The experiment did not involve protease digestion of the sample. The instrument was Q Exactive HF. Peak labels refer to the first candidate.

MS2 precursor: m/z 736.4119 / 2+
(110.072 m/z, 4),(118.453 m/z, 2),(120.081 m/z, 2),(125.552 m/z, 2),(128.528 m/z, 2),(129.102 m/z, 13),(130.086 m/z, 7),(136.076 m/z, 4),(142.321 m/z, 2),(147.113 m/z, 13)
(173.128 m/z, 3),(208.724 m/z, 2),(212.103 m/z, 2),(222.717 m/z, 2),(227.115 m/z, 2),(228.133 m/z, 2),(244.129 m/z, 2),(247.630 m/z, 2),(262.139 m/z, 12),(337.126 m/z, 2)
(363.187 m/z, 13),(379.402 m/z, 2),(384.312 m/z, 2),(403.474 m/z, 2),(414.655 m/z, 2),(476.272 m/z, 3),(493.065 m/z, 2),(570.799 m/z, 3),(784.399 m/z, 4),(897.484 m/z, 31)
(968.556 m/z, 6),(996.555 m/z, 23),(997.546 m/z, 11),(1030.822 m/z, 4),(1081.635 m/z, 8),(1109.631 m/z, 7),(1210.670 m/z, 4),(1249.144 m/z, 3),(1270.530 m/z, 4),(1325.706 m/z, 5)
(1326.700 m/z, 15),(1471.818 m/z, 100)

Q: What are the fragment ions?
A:
y1 +K 147.113
y2 +D 262.139
y3 +T 363.187
y4 +I 476.272
b6 784.399
b7 +L 897.484
b8 +V 996.555
b9 +I 1109.631
b10 +T 1210.670
b11 +D 1325.706
y1-18 129.102
y1-17 130.086
y2-18 244.129
b2-17 227.115
a8 968.556
a9 1081.635
precursor 1471.818
Imm-Y 136.076

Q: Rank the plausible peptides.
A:
1. SRYLYTLVITDK	high

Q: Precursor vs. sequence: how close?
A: The expected m/z is 736.4114, making the error +0.7 ppm.

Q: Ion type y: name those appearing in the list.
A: y1, y2, y3 and y4.